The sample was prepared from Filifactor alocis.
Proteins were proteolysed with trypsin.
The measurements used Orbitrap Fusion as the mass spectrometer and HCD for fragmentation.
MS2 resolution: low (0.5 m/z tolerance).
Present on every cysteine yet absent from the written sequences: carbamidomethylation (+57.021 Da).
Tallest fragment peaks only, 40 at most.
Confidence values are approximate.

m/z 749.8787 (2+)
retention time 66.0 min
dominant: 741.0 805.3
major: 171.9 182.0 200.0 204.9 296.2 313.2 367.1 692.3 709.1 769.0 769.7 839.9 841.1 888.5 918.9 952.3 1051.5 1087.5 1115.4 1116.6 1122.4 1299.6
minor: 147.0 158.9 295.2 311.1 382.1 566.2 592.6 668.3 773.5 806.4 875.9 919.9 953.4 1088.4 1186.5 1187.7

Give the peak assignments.
147.0 = y1 +K, 692.3 = y6, 805.3 = y7 +L, 952.3 = y8 +M(+15.99), 1115.4 = y9 +Y, 1186.5 = y10 +A, 1299.6 = y11 +L, 200.0 = b2 +QA, 313.2 = b3 +L, 1051.5 = b9, 182.0 = b2-H2O, 295.2 = b3-H2O, 296.2 = b3-NH3, 367.1 = b4-NH3, 741.0 = prec-H2O²⁺, 806.4 = y7 13C, 953.4 = y8 13C, 1116.6 = y9 13C

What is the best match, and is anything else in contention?
QALAYM(+15.99)LDETTVK, very high

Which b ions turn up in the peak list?
b2, b3 and b9.